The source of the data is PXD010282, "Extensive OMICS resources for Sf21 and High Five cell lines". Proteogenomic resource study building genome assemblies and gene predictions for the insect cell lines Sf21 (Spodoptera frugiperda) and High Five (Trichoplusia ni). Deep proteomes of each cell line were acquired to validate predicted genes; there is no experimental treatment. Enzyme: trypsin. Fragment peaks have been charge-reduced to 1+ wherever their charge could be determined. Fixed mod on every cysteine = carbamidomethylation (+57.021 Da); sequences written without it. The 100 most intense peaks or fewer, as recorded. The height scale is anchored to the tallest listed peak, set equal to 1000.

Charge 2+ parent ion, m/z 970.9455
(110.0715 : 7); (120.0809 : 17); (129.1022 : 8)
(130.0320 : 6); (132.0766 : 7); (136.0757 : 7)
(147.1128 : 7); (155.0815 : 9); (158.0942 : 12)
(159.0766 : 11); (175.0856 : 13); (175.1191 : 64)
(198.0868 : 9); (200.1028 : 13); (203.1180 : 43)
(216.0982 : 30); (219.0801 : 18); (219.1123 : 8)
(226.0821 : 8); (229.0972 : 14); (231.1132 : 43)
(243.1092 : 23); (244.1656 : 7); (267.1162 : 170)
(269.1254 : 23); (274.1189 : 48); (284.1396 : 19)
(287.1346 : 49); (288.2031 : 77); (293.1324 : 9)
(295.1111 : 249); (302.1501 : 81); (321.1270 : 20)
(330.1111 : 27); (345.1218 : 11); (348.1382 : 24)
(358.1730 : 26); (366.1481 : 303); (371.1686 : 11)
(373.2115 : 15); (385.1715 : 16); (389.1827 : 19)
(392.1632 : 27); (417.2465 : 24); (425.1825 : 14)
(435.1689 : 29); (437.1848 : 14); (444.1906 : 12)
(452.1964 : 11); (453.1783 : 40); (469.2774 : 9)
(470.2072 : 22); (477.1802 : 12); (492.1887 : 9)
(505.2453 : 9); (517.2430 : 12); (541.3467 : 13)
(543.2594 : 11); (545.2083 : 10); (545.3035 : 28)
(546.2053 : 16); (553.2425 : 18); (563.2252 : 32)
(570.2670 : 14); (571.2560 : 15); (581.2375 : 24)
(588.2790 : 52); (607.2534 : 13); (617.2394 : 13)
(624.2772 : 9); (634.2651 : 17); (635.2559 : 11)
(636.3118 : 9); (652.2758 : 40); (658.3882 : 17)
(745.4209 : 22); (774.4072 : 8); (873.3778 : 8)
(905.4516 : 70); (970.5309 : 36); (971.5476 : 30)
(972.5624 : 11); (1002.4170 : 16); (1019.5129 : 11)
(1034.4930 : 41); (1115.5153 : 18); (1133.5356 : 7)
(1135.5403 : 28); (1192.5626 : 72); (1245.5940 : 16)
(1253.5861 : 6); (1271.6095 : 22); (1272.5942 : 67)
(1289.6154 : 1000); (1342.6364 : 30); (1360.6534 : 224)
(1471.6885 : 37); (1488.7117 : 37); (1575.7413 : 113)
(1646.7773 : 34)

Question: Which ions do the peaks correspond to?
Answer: 175.12 (y1); 288.20 (y2); 417.25 (y3); 545.30 (y4); 658.39 (y5); 745.42 (y6); 905.45 (y7); 1034.49 (y8); 1135.54 (y9); 1192.56 (y10); 1289.62 (y11); 1360.65 (y12); 1488.71 (y13); 1575.74 (y14); 1646.78 (y15); 295.11 (b2); 366.15 (b3); 453.18 (b4); 581.24 (b5); 652.28 (b6); 158.09 (y1-NH3); 1271.61 (y11-H2O); 1272.59 (y11-NH3); 636.31 (y11-H2O²⁺); 1342.64 (y12-H2O); 1471.69 (y13-NH3); 231.11 (b2-CH4SO); 302.15 (b3-CH4SO); 348.14 (b3-H2O); 389.18 (b4-CH4SO); 435.17 (b4-H2O); 517.24 (b5-CH4SO); 563.23 (b5-H2O); 588.28 (b6-CH4SO); 634.27 (b6-H2O); 635.26 (b6-NH3); 267.12 (a2); 425.18 (a4); 553.24 (a5); 624.28 (a6); 155.08 (int PG); 159.08 (int AS); 198.09 (int SQ-H2O); 200.10 (int QA); 216.10 (int SQ); 219.11 (int FA); 269.13 (int ASQ-H2O); 287.13 (int ASQ); 358.17 (int ASQA); 385.17 (int PGTE); 120.08 (imm. F)

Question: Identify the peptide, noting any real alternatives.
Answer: M(+15.99)FASQAPGTECSLQELR
Match probability: 0.99
Competing matches: none in contention

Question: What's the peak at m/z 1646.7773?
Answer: Peak m/z 1646.7773 -> y15: the last 15 residues (ASQAPGTECSLQELR), charge 1+.

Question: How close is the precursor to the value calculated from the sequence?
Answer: Theoretical m/z = 970.9457, thus error = -0.2 ppm.

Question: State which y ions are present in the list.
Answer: y1, y2, y3, y4, y5, y6, y7, y8, y9, y10, y11, y12, y13, y14 and y15.

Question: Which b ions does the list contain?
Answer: b2, b3, b4, b5 and b6.